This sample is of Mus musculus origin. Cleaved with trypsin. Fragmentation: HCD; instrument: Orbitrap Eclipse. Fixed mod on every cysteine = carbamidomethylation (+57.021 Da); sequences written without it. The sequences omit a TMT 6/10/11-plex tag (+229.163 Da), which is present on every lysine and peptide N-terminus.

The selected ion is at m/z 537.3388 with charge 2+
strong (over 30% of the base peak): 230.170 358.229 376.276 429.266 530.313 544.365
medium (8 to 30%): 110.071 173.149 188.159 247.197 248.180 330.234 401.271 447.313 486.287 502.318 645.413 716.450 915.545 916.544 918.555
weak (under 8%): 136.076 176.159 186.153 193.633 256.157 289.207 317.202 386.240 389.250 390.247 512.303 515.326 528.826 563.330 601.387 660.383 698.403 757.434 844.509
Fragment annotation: y1 +K at 376.28; y2 +A at 447.31; y3 +P at 544.37; y4 +T at 645.41; y5 +A at 716.45; b2 +GA at 358.23; b3 +A at 429.27; b4 +T at 530.31; b6 +PA at 698.40; b4-H2O at 512.30; a2 at 330.23; a3 at 401.27; a4 at 502.32; precursor-NH3++ at 528.83; cleaved tag at 230.17
Best match: GAATPAK
P(correct): 0.98
Next best: none
Monoisotopic mass: 1072.6646 Da; Mass error: -1.5 ppm; Matched intensity: 71%; Species: Mus musculus; Order not shown by the fragments: G1-A2